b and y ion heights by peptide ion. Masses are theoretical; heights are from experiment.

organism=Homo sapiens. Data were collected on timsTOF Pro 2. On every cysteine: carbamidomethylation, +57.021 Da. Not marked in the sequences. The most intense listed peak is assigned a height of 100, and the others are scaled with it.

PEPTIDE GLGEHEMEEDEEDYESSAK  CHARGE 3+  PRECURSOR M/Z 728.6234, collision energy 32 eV
392.2140 33 y4
494.2358 62 b5
521.2566 40 y5
564.2191 69 b10++
623.2784 26 b6
628.7404 84 b11++
651.2544 79 y11++
684.3199 55 y6
693.2617 76 b12++
754.3188 31 b7
799.3469 89 y7
883.3615 31 b8
896.8281 100 b15++
928.3894 56 y8
940.3442 34 b16++
1007.3787 87 y17++
1012.4041 17 b9
1057.4320 61 y9
1127.4310 50 b10
1172.4590 21 y10
1256.4736 28 b11
1301.5016 5 y11

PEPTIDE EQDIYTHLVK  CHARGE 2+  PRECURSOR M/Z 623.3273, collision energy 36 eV
373.1354 100 b3
496.3242 53 y4
597.3719 53 y5
760.4352 59 y6
873.5193 33 y7
988.5462 52 y8

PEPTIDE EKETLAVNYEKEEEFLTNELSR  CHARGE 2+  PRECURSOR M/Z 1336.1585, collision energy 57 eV
375.2350 80 y3
601.3192 100 b5
719.3682 64 y6
771.4247 68 b7
885.4677 20 b8
979.5207 52 y8
1237.6060 32 y10
1623.7860 52 y13

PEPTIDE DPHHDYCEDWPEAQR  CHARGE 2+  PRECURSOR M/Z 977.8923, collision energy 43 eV
487.2048 53 b4
600.3100 100 y5
786.3893 53 y6
901.4163 51 y7
1054.3683 45 b8
1190.4895 35 y9
1353.5529 60 y10

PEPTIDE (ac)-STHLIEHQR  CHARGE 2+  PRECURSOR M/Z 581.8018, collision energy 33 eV
368.1565 24 b3
440.2365 63 y3
481.2405 21 b4
569.2791 27 y4
682.3631 100 y5
795.4471 27 y6
988.4847 24 b8

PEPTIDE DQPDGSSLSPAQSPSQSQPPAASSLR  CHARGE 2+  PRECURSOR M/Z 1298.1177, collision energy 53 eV
375.2350 68 y3
513.1940 57 b5
533.3042 43 y5
600.2260 60 b6
687.2580 71 b7
701.3940 48 y7
798.4468 100 y8
800.3421 86 b8
887.3741 15 b9
926.5054 39 y9
1013.5374 93 y10
1141.5961 25 y11
1270.5546 36 b13
1325.6808 29 y13
1412.7129 56 y14

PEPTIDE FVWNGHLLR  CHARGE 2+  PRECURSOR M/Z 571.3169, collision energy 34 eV
401.2871 48 y3
538.3460 35 y4
595.3674 62 y5
604.2878 13 b5
709.4104 20 y6
741.3467 7 b6
854.4308 31 b7
895.4897 100 y7
994.5581 23 y8

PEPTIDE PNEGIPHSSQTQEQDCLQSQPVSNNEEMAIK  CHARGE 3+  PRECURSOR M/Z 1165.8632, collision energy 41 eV
341.1456 100 b3
511.2511 93 b5
591.3171 70 y5
919.4268 70 b9
948.4455 98 y8
1025.4502 46 b18++
1035.4775 52 y9
1045.9777 88 y18++
1132.9955 94 b20++
1231.5988 48 y11

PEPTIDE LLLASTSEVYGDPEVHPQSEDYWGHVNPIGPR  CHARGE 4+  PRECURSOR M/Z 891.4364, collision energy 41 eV
227.1754 67 b2
445.2538 97 y8++
498.3286 72 b5
599.3763 61 b6
648.3358 48 y11++
653.3729 45 y6
752.4413 49 y7
815.4509 32 b8
889.5002 12 y8
914.5193 58 b9
926.4423 100 y16++
946.5217 47 y9
994.9717 53 y17++
1157.5536 53 y20++
1215.0671 67 y21++
1243.5778 40 y22++
1374.6437 42 y24++

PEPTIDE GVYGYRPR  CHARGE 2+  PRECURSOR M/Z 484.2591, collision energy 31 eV
272.1717 47 y2
320.1605 59 b3
428.2728 84 y3
540.2453 41 b5
591.3362 91 y4
648.3576 100 y5
793.3992 83 b7
811.4210 100 y6

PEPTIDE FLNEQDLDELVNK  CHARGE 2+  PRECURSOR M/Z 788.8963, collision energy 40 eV
261.1557 37 y2
261.1598 85 b2
360.2242 73 y3
375.2027 44 b3
473.3082 33 y4
504.2453 100 b4
602.3508 20 y5
632.3038 18 b5
717.3777 44 y6
747.3308 23 b6
830.4618 44 y7
860.4149 25 b7
945.4888 17 y8
1073.5474 26 y9
1104.4844 24 b9
1202.5900 22 y10
1217.5685 13 b10
1316.6328 55 y11
1316.6368 11 b11

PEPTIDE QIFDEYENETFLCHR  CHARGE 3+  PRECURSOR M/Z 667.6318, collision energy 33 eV
472.2085 66 y3
538.7507 48 y8++
585.2926 33 y4
633.2878 21 b5
684.8037 65 y10++
732.3610 29 y5
749.3250 51 y11++
806.8384 65 y12++
833.4087 60 y6
880.3727 35 y13++
936.9147 36 y14++
962.4512 100 y7
1076.4941 21 y8
1368.6001 14 y10